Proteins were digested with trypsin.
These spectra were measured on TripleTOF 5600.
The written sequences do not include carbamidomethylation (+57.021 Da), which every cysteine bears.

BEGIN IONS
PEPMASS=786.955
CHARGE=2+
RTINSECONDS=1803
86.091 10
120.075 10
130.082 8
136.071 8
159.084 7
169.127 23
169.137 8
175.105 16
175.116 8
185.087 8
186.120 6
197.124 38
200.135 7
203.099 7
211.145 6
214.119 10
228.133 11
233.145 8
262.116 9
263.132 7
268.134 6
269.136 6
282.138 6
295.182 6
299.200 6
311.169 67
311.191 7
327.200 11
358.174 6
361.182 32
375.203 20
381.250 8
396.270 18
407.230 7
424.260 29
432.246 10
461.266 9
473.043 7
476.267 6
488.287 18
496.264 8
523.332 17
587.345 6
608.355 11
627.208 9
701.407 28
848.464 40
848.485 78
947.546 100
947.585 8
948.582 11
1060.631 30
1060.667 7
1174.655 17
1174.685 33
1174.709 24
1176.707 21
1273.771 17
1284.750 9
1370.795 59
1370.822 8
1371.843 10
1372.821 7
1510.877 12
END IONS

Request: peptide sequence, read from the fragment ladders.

Precursor m/z 786.955 at 2+ works out to 1571.895 Da neutral mass.

y series from the C-terminal end, starting value H2O + H+ (19.018):
y1 175.116: +156.098 = R
y3 375.203: +200.087 = tentatively A + E, order unknown
y4 488.287: +113.084 = L/I
y5 587.345: +99.058 = V
y6 701.407: +114.062 = N
y7 848.464: +147.057 = F
y8 947.546: +99.082 = V
y9 1060.631: +113.085 = L/I
y10 1174.655: +114.024 = N
y12 1370.795: +196.140 = tentatively P + V, order unknown
Last y ion to whole peptide (MH+): 202.11 = perhaps T + T

Result: <gap 202.11><gap 196.140>NLVFNVL<gap 200.087>R, incomplete where a mass is shown. Mass does not tell L from I, so L stands for either.

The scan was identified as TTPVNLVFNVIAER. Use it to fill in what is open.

TT accounts for the 202.11 gap (calc. 202.095).
PV accounts for the 196.140 gap (calc. 196.121).
AE accounts for the 200.087 gap (calc. 200.080).
Peptide mass: 1571.867 Da (calculated).

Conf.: near certain, 99%
Ions assigned: 175.105 a2, 175.116 y1, 203.099 b2, 358.174 y3-NH3, 375.203 y3, 424.260 internal-PVNL, 488.287 y4, 523.332 internal-PVNLV, 587.345 y5, 608.355 b6-H2O, 701.407 y6, 848.464 y7, 947.546 y8, 1060.631 y9, 1174.655 y10, 1370.795 y12